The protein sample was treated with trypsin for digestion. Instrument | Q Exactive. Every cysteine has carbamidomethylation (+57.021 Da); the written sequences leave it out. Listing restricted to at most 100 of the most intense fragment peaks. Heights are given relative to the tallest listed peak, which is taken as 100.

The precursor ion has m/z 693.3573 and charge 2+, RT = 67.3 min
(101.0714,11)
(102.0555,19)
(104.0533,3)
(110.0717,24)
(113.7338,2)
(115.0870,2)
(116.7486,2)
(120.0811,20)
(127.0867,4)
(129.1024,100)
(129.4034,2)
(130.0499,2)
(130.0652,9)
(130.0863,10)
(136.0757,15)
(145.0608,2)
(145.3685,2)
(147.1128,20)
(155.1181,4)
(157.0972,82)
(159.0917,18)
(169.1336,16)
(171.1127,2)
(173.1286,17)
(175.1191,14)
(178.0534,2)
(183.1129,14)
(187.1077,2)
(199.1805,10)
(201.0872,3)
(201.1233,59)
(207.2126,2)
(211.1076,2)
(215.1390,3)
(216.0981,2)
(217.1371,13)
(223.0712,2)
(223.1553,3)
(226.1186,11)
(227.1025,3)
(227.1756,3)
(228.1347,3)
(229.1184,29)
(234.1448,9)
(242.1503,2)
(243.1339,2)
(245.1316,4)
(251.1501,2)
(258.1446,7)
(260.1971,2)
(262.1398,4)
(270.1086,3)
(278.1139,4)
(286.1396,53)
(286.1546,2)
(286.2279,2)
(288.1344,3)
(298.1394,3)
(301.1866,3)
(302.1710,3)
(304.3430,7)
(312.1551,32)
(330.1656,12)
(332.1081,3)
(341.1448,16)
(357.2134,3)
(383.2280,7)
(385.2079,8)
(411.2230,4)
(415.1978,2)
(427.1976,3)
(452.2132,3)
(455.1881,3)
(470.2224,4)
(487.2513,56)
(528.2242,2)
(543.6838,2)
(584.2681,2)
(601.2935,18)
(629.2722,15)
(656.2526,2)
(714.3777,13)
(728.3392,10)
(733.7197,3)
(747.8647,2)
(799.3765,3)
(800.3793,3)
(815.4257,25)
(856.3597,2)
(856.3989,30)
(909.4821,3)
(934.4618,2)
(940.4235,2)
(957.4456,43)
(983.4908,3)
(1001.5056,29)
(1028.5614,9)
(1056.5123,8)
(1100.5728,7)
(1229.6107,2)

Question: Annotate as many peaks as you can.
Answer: 101.0714: imm Q, 102.0555: imm E, 129.1024: a2, 130.0863: y1-NH3, 147.1128: y1, 157.0972: b2, 159.0917: imm W, 201.1233: int(VE-CO), 211.1076: int(VE-H2O), 215.1390: int(TL), 226.1186: int(PQ), 228.1347: int(LN), 229.1184: int(VE), 258.1446: a3, 262.1398: y2, 286.1396: b3, 286.1546: int(VW), 288.1344: int(WT), 341.1448: int(PQD), 357.2134: a4, 385.2079: b4, 415.1978: int(EVW), 455.1881: int(NPQD), 470.2224: y4-NH3, 487.2513: y4, 584.2681: y5-NH3, 601.2935: y5, 714.3777: y6, 815.4257: y7, 983.4908: y8-H2O, 1001.5056: y8, 1100.5728: y9, 1229.6107: y10

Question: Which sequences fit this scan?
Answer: GVEVWTLNPQDK, 99%

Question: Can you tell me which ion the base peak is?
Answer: Assignment for m/z 129.1024: a2, i.e. the first 2 residues (GV), charge 1+, minus CO.